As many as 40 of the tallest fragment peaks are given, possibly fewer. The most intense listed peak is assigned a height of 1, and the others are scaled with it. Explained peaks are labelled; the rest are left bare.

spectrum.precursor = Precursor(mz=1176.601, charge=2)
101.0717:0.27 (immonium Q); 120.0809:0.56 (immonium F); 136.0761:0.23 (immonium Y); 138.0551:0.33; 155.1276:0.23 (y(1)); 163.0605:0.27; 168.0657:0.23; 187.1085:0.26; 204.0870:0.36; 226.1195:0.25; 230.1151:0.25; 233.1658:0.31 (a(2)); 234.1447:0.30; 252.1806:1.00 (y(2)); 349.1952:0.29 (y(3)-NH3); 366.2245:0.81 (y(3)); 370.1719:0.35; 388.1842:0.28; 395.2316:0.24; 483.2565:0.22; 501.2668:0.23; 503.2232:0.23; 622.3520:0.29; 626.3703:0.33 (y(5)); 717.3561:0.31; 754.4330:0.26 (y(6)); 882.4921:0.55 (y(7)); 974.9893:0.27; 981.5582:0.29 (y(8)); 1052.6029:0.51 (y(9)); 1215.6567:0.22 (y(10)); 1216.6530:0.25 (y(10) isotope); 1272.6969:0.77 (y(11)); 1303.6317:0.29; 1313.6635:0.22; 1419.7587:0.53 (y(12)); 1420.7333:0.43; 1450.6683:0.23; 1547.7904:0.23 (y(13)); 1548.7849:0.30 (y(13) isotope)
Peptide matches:
#1 IFSGPSSEQFGYAVQQFINPK[+8.0142], 0.90
Molecular formula: C103[13C]6H158N24[15N]2O32 | Calculated mass: 2351.1677 Da | Matched intensity: 58% | Cleavages seen: 12 of 20 | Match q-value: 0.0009 | From protein: Integrin alpha-2 (ITGA2, P17301) | Protein's organism: Homo sapiens | Precursor neutral mass: 2351.187 Da

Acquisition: This one is from Homo sapiens. Gastric cancer cell lysates mixed with a heavy SILAC-labelled reference proteome, digested, peptides fractionated, and fractions analysed by LC-MS/MS on a Q Exactive. Conditions of this sample: strain: SNU-1; material: cells; health: stomach cancer; fraction: fraction 7. The proteins underwent trypsin digestion. Tandem mass spectra were obtained on Q Exactive by means of HCD fragmentation.